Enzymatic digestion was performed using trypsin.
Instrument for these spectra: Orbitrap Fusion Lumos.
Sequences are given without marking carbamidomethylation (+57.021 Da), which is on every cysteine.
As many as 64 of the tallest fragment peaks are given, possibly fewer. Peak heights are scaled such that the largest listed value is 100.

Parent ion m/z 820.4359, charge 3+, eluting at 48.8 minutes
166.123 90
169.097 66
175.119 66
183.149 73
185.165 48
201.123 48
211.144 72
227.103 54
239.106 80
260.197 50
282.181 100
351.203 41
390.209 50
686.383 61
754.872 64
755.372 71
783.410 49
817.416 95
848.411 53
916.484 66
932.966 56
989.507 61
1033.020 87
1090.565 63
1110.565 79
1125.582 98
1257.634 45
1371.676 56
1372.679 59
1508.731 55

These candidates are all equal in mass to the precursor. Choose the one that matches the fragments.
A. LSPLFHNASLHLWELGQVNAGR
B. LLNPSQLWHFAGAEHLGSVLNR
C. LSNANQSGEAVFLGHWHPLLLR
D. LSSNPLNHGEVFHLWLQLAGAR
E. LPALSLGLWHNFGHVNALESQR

E. b and y ions matched in the spectrum: 2 for A, 1 for B, 3 for C, 2 for D and 14 for E.

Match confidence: 99%
Peak labels: 175.119 y1, 390.209 y3, 817.416 y7, 916.484 y8, 1110.565 y10, 1257.634 y11, 1371.676 y12, 1508.731 y13, 754.872 y13 2+, 932.966 y16 2+, 989.507 y17 2+, 1033.020 y18 2+, 211.144 b2, 282.181 b3, 183.149 a2, 169.097 internal PA, 201.123 internal LS, 755.372 y13 2+ 13C, 1372.679 y12 13C